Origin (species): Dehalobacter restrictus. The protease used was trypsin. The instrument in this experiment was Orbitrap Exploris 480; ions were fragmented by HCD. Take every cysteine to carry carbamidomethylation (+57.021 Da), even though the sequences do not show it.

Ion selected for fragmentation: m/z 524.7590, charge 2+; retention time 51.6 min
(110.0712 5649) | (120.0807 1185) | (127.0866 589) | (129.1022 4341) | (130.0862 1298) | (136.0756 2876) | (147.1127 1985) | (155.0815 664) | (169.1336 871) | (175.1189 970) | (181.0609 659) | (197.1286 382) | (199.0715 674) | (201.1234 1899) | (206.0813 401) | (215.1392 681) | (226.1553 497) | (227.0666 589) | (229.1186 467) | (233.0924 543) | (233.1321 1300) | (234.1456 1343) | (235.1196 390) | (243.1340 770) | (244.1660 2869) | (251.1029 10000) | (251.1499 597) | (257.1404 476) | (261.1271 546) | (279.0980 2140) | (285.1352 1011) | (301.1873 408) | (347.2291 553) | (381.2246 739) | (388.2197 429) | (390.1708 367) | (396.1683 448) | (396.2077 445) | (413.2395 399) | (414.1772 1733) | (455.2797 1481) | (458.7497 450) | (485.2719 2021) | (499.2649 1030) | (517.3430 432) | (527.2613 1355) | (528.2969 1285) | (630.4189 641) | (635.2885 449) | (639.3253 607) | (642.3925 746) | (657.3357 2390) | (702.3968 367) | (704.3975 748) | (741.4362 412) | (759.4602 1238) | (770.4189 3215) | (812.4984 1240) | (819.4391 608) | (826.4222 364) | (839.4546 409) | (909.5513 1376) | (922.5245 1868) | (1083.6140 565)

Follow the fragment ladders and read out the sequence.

A neutral mass of 1047.503 Da follows from the precursor at m/z 524.7590 with charge 2+.

In the y series, reading runs from the C-terminus and begins at water plus a proton (19.018):
y1 147.1127: +128.0949 = K
y2 244.1660: +97.0533 = P
y3 381.2246: +137.0586 = H
y4 528.2969: +147.0723 = F
y5 657.3357: +129.0388 = E
y6 770.4189: +113.0832 = L/I
From the final y ion to the whole peptide (MH+): 278.09 = a gap, perhaps D + Y, or F + M, or M + M(+15.99)

Sequence with mass gaps: [278.09 Da]LEFHPK. Any L could be I.

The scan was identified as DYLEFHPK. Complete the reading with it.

DY accounts for the 278.09 gap (calc. 278.090).
Total: 1047.503 Da calculated, 1047.503 Da from the precursor.

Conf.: high
Peak assignments: 147.1127 -> y1, 244.1660 -> y2, 381.2246 -> y3, 528.2969 -> y4, 657.3357 -> y5, 770.4189 -> y6, 279.0980 -> b2, 129.1022 -> y1-H2O, 130.0862 -> y1-NH3, 226.1553 -> y2-H2O, 639.3253 -> y5-H2O, 251.1029 -> a2, 215.1392 -> internal LE-CO, 235.1196 -> internal HP, 243.1340 -> internal LE, 257.1404 -> internal FH-CO, 285.1352 -> internal FH, 396.1683 -> internal EFH-H2O, 414.1772 -> internal EFH, 527.2613 -> internal LEFH, 110.0712 -> imm(H), 120.0807 -> imm(F), 136.0756 -> imm(Y)